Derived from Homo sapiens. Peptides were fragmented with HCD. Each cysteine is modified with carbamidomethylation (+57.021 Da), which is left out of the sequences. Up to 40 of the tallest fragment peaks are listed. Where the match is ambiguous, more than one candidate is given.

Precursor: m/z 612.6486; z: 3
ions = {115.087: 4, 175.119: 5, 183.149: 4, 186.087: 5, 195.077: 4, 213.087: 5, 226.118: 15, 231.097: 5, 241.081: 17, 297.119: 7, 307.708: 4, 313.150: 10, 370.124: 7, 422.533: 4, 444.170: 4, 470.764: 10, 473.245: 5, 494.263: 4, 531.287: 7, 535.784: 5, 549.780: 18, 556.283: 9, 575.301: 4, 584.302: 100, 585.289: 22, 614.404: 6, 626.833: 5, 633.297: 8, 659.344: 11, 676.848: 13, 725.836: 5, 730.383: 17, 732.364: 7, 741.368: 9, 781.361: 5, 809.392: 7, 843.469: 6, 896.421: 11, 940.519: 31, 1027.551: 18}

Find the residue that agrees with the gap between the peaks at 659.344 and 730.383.
The two peaks differ by 71.039; this matches alanine (A), residue mass 71.037.

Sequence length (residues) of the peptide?
A total of 16 residues.

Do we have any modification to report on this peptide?
No.

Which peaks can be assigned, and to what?
175.119: y1 +R, 531.287: y4 +VQE, 659.344: y5 +Q, 730.383: y6 +A, 843.469: y7 +L, 940.519: y8 +P, 470.764: y8^2, 1027.551: y9 +S, 626.833: y11^2 +PQ, 809.392: b7, 896.421: b8 +S, 313.150: int SPQ

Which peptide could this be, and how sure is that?
RDSPQPQSPLAQVQER
ID confidence: near certain
Lower-ranked matches: -

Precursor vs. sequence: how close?
The computed m/z is 612.6501; the error is therefore -2.5 ppm.

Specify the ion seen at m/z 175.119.
m/z 175.119, ion y1, the last residue (R), charge 1+.